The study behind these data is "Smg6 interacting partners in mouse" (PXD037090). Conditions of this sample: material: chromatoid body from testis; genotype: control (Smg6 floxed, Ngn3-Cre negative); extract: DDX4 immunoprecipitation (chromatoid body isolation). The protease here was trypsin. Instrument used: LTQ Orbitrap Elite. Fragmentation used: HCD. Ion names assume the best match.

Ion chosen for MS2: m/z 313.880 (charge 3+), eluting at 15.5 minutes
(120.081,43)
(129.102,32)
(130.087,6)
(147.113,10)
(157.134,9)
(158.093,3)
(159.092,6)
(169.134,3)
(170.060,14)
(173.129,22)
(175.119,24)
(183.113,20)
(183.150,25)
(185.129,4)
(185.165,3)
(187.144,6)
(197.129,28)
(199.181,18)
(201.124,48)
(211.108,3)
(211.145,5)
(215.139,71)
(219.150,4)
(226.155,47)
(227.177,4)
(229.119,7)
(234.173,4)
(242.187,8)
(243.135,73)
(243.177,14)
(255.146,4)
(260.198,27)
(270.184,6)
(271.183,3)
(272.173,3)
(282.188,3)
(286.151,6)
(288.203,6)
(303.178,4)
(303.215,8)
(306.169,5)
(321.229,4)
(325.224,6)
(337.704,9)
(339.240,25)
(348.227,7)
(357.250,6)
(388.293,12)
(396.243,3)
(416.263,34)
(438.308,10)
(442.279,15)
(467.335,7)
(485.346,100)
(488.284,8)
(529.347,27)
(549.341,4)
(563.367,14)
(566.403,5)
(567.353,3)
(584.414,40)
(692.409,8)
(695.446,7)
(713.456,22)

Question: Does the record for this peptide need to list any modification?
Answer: No, none to report.

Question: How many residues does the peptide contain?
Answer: It has 8 residues.

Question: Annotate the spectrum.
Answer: 129.102 = y1-H2O, 130.087 = y1-NH3, 147.113 = y1, 199.181 = a2, 227.177 = b2, 242.187 = y2-H2O, 243.177 = y4(2+), 260.198 = y2, 325.224 = internal VPK, 339.240 = internal PKL, 348.227 = y6-H2O(2+), 388.293 = y3, 438.308 = internal VPKL, 467.335 = y4-H2O, 485.346 = y4, 584.414 = y5, 695.446 = y6-H2O, 713.456 = y6

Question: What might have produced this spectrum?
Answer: ILEVPKLK, 0.99

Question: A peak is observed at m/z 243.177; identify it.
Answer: The identity of the m/z 243.177 peak is y4(2+): the last 4 residues (PKLK), charge 2+.

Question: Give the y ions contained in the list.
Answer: y1, y2, y3, y4, y5 and y6.